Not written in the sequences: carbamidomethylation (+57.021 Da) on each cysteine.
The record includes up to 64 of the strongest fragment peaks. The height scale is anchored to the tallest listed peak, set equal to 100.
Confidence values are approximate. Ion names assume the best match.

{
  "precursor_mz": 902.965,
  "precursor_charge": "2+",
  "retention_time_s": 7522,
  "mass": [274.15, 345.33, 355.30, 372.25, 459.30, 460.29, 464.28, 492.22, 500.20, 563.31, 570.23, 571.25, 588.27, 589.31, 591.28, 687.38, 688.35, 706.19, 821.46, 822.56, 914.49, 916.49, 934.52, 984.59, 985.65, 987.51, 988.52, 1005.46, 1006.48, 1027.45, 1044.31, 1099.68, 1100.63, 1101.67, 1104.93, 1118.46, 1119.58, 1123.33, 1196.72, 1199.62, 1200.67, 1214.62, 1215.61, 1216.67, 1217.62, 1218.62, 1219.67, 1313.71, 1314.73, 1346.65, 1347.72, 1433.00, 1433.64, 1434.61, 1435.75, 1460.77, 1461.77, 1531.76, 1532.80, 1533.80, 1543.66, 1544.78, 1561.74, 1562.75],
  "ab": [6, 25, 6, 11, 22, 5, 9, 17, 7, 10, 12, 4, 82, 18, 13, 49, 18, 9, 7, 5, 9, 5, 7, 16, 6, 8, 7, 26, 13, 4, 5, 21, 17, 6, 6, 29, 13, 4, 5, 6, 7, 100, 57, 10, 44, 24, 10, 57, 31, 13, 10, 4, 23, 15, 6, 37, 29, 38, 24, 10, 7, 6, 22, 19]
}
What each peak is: 274.15 [b(2)] | 355.30 [y(3)-NH3] | 372.25 [y(3)] | 459.30 [y(4)] | 460.29 [y(4) 13C] | 464.28 [a(4)] | 492.22 [b(4)] | 563.31 [a(5)] | 570.23 [y(5)-H2O] | 588.27 [y(5)] | 589.31 [y(5) 13C] | 591.28 [b(5)] | 687.38 [y(6)] | 706.19 [b(6)] | 821.46 [b(7)] | 916.49 [b(8)-H2O] | 934.52 [b(8)] | 984.59 [y(9)] | 985.65 [y(9) 13C] | 987.51 [b(9)-H2O] | 1005.46 [b(9)] | 1006.48 [b(9) 13C] | 1099.68 [y(10)] | 1100.63 [y(10) 13C] | 1118.46 [b(10)] | 1119.58 [b(10) 13C] | 1196.72 [y(11)-H2O] | 1199.62 [b(11)-H2O] | 1200.67 [b(11)-NH3] | 1214.62 [y(11)] | 1215.61 [y(11) 13C] | 1217.62 [b(11)] | 1218.62 [b(11) 13C] | 1313.71 [y(12)] | 1314.73 [y(12) 13C] | 1346.65 [b(12)] | 1347.72 [b(12) 13C] | 1433.64 [b(13)] | 1434.61 [b(13) 13C] | 1460.77 [y(13)] | 1461.77 [y(13) 13C] | 1531.76 [y(14)] | 1532.80 [y(14) 13C] | 1543.66 [b(14)-H2O] | 1561.74 [b(14)] | 1562.75 [b(14) 13C]
Potential peptides:
1. CIAFVDDLALVESQPK: almost certain
Molecular formula: C80H129N19O26S
Calculated mass: 1803.9077 Da
Matched intensity: 87%
Bond coverage: 13 of 15
Protein: Translation initiation factor IF-3 (infC, A0A1Z3N990)
Protein positions: 136-151
Neutral mass: 1803.915 Da

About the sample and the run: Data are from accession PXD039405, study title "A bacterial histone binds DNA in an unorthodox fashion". Sample conditions: organism: Bdellovibrio bacteriovorus; material: cells; extract: sucrose gradient top fraction (soluble cytosolic proteins); method: LTQ Orbitrap Velos, CID, 120 min stepped gradient. The protein sample was treated with trypsin for digestion. Fragmented by CID. Fragments were measured at unit resolution, so match them within 0.5 m/z.